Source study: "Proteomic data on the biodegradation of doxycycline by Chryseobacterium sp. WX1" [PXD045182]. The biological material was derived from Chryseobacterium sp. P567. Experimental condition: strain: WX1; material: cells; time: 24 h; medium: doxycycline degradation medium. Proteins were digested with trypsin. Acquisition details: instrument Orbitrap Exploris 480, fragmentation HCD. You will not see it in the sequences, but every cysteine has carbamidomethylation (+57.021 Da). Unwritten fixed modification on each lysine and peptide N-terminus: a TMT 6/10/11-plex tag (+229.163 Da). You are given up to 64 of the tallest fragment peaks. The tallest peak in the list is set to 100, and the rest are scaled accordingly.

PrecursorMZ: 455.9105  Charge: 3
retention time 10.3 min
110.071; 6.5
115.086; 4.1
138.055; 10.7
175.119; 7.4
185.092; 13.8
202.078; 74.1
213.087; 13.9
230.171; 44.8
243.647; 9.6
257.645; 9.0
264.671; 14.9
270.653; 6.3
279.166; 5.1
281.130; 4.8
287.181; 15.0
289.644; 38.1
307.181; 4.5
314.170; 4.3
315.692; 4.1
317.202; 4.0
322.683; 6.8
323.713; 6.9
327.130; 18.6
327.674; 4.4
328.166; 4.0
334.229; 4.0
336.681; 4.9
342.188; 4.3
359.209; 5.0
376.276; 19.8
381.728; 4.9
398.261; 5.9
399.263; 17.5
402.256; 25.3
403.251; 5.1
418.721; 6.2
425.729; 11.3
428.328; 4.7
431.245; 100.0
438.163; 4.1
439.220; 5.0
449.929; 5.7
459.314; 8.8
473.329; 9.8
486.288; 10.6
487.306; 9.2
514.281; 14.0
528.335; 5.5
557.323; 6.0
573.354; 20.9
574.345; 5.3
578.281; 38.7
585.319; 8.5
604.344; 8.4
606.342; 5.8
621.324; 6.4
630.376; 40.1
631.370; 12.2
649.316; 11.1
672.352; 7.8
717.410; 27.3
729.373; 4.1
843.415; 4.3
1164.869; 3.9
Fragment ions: tag ion (230.171), y3++ (287.181), y4-NH3++ (307.181), y4++ (315.692), b1 (317.202), y5++ (359.209), y1 (376.276), a2 (403.251), b2 (431.245), y2 (459.314), b3-CH4SO (514.281), y3 (573.354), b3 (578.281), b4-CH4SO (585.319), a4 (621.324), y4 (630.376), b4 (649.316), b5-CH4SO (672.352), y5 (717.410), b6-CH4SO (729.373), b7-CH4SO (843.415)
Matches: {"SNM[Oxidation]ASGNT[Dehydrated]K": "90%"}
PTMs: oxidation on M3 and dehydration on T8
Chemical formula: C50[13C]8H98N14[15N]2O19S
Precursor error: -2.0 ppm
Explained intensity: 47%
Bond coverage: 8 of 8
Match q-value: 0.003
Precursor neutral mass: 1364.710 Da
Order not fixed by the main ion series: none